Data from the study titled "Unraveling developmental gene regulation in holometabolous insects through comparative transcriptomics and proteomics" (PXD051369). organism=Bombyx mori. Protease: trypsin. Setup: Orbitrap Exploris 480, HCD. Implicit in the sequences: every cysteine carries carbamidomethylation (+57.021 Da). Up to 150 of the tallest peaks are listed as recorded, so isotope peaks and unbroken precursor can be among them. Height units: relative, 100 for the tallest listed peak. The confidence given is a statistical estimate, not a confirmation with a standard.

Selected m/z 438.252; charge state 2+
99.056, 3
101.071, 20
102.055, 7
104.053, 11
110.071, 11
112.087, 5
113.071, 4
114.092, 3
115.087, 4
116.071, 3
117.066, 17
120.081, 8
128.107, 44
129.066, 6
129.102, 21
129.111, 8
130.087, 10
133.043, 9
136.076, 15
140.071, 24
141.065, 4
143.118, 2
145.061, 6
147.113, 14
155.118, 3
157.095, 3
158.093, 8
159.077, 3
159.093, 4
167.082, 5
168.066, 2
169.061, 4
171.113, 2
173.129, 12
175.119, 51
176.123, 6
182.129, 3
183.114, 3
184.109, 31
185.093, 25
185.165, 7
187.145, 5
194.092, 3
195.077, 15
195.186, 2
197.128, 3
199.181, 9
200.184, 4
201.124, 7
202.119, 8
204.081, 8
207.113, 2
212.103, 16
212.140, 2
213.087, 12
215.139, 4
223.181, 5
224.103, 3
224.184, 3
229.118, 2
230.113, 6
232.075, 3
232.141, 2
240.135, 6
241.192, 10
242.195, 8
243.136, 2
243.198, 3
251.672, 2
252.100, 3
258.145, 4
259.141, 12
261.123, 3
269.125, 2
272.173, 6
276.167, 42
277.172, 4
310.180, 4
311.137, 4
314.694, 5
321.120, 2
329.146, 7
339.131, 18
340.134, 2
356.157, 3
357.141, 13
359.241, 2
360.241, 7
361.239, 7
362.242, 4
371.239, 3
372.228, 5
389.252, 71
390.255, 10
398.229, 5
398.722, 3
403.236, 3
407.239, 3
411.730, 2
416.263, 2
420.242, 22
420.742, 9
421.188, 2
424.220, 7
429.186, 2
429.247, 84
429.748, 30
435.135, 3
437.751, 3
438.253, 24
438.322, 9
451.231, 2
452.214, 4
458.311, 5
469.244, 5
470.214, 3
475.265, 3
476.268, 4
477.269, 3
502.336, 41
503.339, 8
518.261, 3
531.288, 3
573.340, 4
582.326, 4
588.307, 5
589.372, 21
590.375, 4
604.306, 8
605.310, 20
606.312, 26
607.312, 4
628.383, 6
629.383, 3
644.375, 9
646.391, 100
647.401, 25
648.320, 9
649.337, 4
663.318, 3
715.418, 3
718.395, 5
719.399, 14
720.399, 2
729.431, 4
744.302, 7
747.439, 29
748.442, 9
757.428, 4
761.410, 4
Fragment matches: 175.119 y1 +R; 276.167 y2 +T; 389.252 y3 +L; 502.336 y4 +L; 251.672 y4^2; 589.372 y5 +S; 646.391 y6 +G; 747.439 y7 +T; 230.113 b2 +QT; 158.093 y1-NH3; 371.239 y3-H2O; 372.228 y3-NH3; 628.383 y6-H2O; 314.694 y6-H2O^2; 729.431 y7-H2O; 212.103 b2-H2O; 213.087 b2-NH3; 269.125 b3-H2O; 356.157 b4-H2O; 357.141 b4-NH3; 469.244 b5-H2O; 582.326 b6-H2O; 101.071 a1; 202.119 a2; 259.141 a3; 429.247 precursor-H2O^2; 438.253 precursor^2; 117.066 internal GS-CO; 141.065 internal TG-H2O; 145.061 internal GS; 159.077 internal TG; 173.129 internal SL-CO; 183.114 internal SL-H2O; 187.145 internal LT-CO; 197.128 internal LT-H2O; 201.124 internal SL; 215.139 internal LT; 240.135 internal GSL-H2O; 258.145 internal GSL; 112.087 immonium R-NH3; 176.123 y1 iso1; 277.172 y2 iso1; 390.255 y3 iso1; 429.748 precursor-H2O^2 iso1; 503.339 y4 iso1; 590.375 y5 iso1; 629.383 y6-H2O iso1; 748.442 y7 iso1
Possible sequences:
#1 QTGSLLTR | almost certain, 99%
Matched intensity: 51%; Cleavages seen: 7 of 7; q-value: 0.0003; Source protein: V-type proton ATPase subunit C (692828, Q2F673); Protein positions: 156-163; Neutral mass: 874.489 Da